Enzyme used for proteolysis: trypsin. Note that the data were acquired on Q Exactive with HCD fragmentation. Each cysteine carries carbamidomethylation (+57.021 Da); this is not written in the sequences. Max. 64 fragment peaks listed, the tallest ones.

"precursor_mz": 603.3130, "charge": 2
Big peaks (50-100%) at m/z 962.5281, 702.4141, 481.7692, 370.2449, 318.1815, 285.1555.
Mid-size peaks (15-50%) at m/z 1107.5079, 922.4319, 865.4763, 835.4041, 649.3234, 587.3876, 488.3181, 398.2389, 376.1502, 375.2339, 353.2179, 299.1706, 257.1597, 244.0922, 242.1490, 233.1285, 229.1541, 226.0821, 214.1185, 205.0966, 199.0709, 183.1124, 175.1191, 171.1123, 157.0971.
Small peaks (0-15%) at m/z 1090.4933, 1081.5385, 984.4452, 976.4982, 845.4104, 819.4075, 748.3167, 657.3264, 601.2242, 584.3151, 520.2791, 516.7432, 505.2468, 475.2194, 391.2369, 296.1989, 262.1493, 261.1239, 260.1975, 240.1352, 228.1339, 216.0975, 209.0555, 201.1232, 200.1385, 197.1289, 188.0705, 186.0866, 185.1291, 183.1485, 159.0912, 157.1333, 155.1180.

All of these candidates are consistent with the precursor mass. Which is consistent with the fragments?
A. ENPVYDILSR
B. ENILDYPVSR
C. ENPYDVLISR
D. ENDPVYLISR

(C)
How many b and y ions match? 8 for A, 6 for B, 10 for C and 7 for D.

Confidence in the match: secure, 99%
Labelled peaks: y8+ 962.5281; y6+ 702.4141; y8++ 481.7692; y7+ 865.4763; y5+ 587.3876; y4+ 488.3181; int(PYD) 376.1502; b2-H2O+ 226.0821; b2+ 244.0922; y3+ 375.2339; y1+ 175.1191; y2+ 262.1493; int(PYDV) 475.2194; a2+ 216.0975; b5-H2O+ 601.2242
Looks chimeric with: VGQSWEEMLK, charge 2, m/z 603.79; its peaks: b2+ 157.0971; y2+ 260.1975; b3+ 285.1555; y3+ 391.2369; y4+ 520.2791; y5+ 649.3234; y6+ 835.4041; y7+ 922.4319; y9+ 1107.5079